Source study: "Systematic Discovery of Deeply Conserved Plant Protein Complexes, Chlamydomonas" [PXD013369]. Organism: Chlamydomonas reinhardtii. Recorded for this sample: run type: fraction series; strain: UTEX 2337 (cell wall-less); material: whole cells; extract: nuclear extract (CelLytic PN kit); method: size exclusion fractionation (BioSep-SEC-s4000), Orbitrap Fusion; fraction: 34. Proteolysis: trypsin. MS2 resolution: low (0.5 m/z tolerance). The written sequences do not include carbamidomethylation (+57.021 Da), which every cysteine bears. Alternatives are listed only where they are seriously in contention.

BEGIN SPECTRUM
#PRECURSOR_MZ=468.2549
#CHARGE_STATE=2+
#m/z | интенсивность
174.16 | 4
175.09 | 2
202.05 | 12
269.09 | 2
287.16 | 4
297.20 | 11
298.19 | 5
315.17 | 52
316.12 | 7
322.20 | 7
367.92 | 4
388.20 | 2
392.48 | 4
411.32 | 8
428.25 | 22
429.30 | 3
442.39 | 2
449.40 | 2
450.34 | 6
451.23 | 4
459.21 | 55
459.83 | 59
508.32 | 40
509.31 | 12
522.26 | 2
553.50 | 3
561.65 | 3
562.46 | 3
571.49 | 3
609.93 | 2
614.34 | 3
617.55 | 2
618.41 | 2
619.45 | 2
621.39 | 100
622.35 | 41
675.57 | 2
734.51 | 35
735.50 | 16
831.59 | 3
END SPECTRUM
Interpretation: NSIIWFR [very high, 99%]
Molecular formula: C45H66N12O10
Matched intensity: 77%
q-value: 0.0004
From protein: Uncharacterized protein (CHLRE_06g278251v5, A8J8W0)
Protein positions: 6-12
Stretches of unproven order: N1-S2
Explained peaks: 621.39 y_4 | 459.21 prec-H2O^2 | 315.17 b_3 | 622.35 y_4 13C | 508.32 y_3 | 734.51 y_5 | 428.25 b_4 | 735.50 y_5 13C | 202.05 b_2 | 509.31 y_3 13C | 297.20 b_3-H2O | 322.20 y_2 | 287.16 a_3 | 174.16 a_2 | 367.92 y_5^2 | 429.30 b_4 13C | 614.34 b_5 | 175.09 y_1